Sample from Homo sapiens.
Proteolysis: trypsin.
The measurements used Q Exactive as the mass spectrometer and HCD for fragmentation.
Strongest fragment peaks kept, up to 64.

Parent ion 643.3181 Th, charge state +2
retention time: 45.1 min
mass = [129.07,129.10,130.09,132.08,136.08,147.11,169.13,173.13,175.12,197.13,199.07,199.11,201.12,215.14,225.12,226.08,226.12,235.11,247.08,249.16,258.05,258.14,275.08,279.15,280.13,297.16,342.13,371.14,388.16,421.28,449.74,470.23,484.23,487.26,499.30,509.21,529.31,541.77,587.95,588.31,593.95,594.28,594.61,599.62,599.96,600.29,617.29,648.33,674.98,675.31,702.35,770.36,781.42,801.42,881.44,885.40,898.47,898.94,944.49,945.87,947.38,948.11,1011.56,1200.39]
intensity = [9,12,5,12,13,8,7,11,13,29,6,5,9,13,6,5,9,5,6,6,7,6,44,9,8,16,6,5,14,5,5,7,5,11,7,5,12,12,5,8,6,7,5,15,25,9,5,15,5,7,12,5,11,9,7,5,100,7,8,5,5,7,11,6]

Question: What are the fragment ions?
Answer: 175.12 y1, 247.08 a2, 258.05 b2-NH3, 275.08 b2, 371.14 b3-NH3, 388.16 b3, 449.74 y8²⁺, 470.23 y4-NH3, 487.26 y4, 588.31 y5, 702.35 y6, 801.42 y7, 881.44 y8-NH3, 898.47 y8, 1011.56 y9

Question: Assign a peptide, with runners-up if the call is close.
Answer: NC(+57.02)LPVNTPQSR, 99%

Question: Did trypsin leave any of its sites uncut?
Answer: No, none.